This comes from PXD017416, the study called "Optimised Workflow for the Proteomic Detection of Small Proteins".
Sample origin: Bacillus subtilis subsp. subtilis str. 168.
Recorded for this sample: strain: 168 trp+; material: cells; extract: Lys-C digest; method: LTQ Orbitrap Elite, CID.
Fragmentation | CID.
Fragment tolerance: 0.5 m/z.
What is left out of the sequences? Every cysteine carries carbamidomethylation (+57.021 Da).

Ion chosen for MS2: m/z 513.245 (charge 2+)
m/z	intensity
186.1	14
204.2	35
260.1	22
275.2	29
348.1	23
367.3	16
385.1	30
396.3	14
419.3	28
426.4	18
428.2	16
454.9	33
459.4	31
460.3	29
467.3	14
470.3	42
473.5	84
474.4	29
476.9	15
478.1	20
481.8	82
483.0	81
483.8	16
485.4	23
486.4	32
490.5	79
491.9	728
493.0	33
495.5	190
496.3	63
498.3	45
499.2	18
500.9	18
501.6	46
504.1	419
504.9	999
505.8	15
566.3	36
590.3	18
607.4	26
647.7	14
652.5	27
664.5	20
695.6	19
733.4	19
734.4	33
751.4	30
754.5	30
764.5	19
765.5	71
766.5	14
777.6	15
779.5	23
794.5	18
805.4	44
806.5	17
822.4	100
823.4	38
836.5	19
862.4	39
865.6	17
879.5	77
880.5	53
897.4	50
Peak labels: 204.2: y2, 275.2: y3, 419.3: y5, 566.3: y6, 607.4: b4, 751.4: b6, 822.4: b7, 879.5: b8, 734.4: b6-NH3, 805.4: b7-NH3, 862.4: b8-NH3, 504.1: precursor-H2O 2+, 806.5: b7-NH3 13C, 823.4: b7 13C, 880.5: b8 13C
Ranked matches:
1) [+43.0058]-MREFGSAGK (confidence 85%)
Mods: carbamylation on the N-terminus | Monoisotopic mass: 1024.4760 Da | Backbone bonds with an ion: 5 of 8 | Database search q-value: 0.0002 | Species: Bacillus subtilis | Observed mass: 1024.475 Da | Order not shown by the fragments: M1-E3, G5-S6